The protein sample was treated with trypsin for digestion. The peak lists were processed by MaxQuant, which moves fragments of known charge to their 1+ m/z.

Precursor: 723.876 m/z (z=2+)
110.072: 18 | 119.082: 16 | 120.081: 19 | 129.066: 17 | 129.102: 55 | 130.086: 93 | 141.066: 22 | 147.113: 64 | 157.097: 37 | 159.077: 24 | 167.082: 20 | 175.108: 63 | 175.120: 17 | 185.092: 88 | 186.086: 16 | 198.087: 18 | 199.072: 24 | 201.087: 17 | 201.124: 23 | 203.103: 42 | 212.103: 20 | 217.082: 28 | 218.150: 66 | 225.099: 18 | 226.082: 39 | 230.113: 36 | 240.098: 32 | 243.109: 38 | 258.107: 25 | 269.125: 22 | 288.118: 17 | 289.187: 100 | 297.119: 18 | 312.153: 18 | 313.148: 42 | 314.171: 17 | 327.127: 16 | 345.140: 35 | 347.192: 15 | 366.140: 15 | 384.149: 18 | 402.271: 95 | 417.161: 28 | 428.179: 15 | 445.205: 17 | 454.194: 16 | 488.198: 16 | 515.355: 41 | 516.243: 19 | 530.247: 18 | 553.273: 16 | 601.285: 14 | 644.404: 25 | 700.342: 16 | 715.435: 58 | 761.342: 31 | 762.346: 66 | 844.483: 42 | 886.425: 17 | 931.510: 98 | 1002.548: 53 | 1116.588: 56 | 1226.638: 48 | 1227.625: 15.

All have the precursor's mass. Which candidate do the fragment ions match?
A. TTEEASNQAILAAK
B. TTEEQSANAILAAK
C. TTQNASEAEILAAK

C, which is TTQNASEAEILAAK. Matched b and y ions by option: 6 for A, 6 for B and 14 for C.

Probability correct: 99%
Annotation: y3 at 289.187; y9 at 931.510; y4 at 402.271; y1-NH3 at 130.086; b2-H2O at 185.092; y2 at 218.150; y1 at 147.113; a2 at 175.108; y7 at 715.435; y11 at 1116.588; y1-H2O at 129.102; y10 at 1002.548; y12-H2O at 1226.638; b3-H2O at 313.148; y8 at 844.483; b2 at 203.103; y5 at 515.355; int. QN at 243.109; int. TQ at 230.113; int. SEAE at 417.161; int. SE at 217.082; y6 at 644.404; int. AS at 159.077; int. SE-H2O at 199.072; y2-NH3 at 201.124; int. AS-H2O at 141.066; int. TQ-H2O at 212.103; b5 at 516.243; int. ASE at 288.118; int. EA at 201.087; int. AEI at 314.171; b4 at 445.205; int. NA at 186.086; b4-NH3 at 428.179; y12-NH3 at 1227.625